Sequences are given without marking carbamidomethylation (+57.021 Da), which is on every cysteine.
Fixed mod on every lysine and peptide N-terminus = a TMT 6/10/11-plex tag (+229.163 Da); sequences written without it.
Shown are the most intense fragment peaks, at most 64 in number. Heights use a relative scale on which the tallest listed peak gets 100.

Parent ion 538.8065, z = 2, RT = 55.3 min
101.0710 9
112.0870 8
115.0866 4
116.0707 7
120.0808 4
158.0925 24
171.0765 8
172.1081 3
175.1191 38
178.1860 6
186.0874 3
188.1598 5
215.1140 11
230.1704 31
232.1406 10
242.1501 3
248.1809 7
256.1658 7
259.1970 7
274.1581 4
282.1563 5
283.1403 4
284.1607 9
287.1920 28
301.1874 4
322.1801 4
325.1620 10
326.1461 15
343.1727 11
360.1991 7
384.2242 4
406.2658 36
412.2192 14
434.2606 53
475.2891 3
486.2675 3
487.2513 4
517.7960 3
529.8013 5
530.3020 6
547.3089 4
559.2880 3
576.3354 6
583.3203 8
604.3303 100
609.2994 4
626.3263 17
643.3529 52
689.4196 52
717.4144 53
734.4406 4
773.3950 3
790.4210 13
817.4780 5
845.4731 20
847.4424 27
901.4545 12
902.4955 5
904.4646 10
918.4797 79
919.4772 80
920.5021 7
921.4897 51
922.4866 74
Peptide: GFP(ox)GLQGR [80%]; GFP(ox)GIQGR [10%]
Mass alone cannot separate the I and L versions.
Neutral mass: 1075.598 Da
Peaks accounted for for the leading candidate: 175.1191 is y1, 232.1406 is y2, 360.1991 is y3, 530.3020 is y5, 643.3529 is y6, 322.1801 is y6^2+, 790.4210 is y7, 287.1920 is b1, 434.2606 is b2, 547.3089 is b3, 604.3303 is b4, 717.4144 is b5, 845.4731 is b6, 902.4955 is b7, 158.0925 is y1-NH3, 215.1140 is y2-NH3, 343.1727 is y3-NH3, 626.3263 is y6-NH3, 773.3950 is y7-NH3, 259.1970 is a1, 406.2658 is a2, 576.3354 is a4, 689.4196 is a5, 817.4780 is a6, 529.8013 is parent-H2O^2+, 171.0765 is internal P(ox)G, 186.0874 is internal QG, 242.1501 is internal LQ, 284.1607 is internal P(ox)GL, 412.2192 is internal P(ox)GLQ, 101.0710 is imm Q, 112.0870 is imm R-NH3, 120.0808 is imm F, 230.1704 is cleaved tag

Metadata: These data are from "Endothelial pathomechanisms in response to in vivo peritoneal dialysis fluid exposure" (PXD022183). This one is from Homo sapiens. Proteins were proteolysed with trypsin. Recorded with HCD fragmentation (instrument: Q Exactive).